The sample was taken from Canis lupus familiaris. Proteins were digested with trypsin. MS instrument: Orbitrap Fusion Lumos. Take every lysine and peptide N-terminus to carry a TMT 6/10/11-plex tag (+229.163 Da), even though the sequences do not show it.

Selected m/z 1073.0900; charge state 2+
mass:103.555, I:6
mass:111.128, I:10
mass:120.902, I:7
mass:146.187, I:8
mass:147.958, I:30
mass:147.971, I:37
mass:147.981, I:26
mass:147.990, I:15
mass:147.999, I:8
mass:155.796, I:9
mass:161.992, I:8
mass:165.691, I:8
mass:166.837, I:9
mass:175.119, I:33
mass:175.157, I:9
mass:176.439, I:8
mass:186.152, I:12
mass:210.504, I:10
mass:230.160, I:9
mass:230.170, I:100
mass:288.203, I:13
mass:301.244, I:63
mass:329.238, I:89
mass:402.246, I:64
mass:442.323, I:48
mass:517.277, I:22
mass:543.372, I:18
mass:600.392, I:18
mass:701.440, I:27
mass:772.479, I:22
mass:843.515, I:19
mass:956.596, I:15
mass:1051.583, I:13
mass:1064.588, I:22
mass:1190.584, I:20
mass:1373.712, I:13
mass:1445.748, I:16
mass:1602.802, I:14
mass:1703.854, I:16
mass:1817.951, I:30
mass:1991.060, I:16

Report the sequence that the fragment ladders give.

The precursor at m/z 1073.0900 with charge 2+ has a neutral mass of 2144.165 Da.

y series | from C-terminus | start H2O + H+ (19.018):
y1 175.119: +156.101 = R
y2 288.203: +113.084 = L/I
y3 402.246: +114.043 = N
y4 517.277: +115.031 = D
y(n) 1373.712: +856.435 = residues left unassigned
y(n) 1602.802: +229.090 = a mass that would fit Q + T
y(n) 1703.854: +101.052 = T
Beyond the last y ion, up to the whole peptide (MH+): 441.32 = a mass that would fit L/I + V, after taking off the terminal +229.16

The b series is read from the N-terminus and starts from a proton (1.007):
b1 329.238: +328.231 = V with the terminal +229.16
b2 442.323: +113.085 = L/I
b3 543.372: +101.049 = T
b4 600.392: +57.020 = G
b5 701.440: +101.048 = T
b6 772.479: +71.039 = A
b7 843.515: +71.036 = A
b8 956.596: +113.081 = L/I

From b 956.596, y 517.277 and the neutral mass: 672.31 = residues left unassigned

What the steps support is VLTGTAAL{672.31}DNLR; they leave the rest open. Leu and Ile weigh the same, so both are written L.

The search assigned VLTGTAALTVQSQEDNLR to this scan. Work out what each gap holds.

TVQSQE accounts for the 672.31 gap (calc. 672.308).
Calculated mass 2144.164 Da; observed 2144.165 Da.

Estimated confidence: almost certain, 99%
Peaks accounted for: 175.119 [y1], 288.203 [y2], 402.246 [y3], 517.277 [y4], 1373.712 [y12], 1602.802 [y15], 1703.854 [y16], 329.238 [b1], 442.323 [b2], 543.372 [b3], 600.392 [b4], 701.440 [b5], 772.479 [b6], 843.515 [b7], 956.596 [b8], 301.244 [a1], 230.170 [tag ion]